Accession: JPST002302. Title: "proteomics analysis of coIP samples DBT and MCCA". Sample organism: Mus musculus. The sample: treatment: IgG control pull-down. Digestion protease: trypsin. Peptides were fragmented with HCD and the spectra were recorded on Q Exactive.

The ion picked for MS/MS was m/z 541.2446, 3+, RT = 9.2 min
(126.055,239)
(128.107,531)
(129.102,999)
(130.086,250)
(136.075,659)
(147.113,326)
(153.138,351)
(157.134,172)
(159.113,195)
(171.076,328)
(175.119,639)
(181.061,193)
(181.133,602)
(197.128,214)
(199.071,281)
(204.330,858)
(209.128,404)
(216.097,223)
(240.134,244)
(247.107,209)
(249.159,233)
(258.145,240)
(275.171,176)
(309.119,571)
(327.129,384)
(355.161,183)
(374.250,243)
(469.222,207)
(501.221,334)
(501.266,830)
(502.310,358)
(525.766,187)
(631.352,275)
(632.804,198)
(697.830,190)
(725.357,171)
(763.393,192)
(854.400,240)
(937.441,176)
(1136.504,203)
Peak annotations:
147.113 → y1 +K
275.171 → y2 +Q
501.266 → y4 +PE
725.357 → y6 +SH
854.400 → y7 +E
501.221 → y8++ +M[Oxidation]
469.222 → y11+++ +QYL
129.102 → y1-H2O
130.086 → y1-NH3
258.145 → y2-NH3
937.441 → y8-CH4SO
199.071 → b2-H2O
327.129 → b3-H2O
355.161 → int PEQ
136.075 → immonium Y
Interpretation: ESQYLM[Oxidation]ESHPEQK, firm
Mods: oxidation on M6
Elemental formula: C68H104N18O26S
Precursor mass error: +1.8 ppm
Cleavages seen: 7 of 12
Protein: Spectrin beta chain, erythrocytic (Sptb, P15508)
Protein's organism: Mus musculus
Residues whose order the peaks leave open: E1-S2, Q3-L5, S8-H9, P10-E11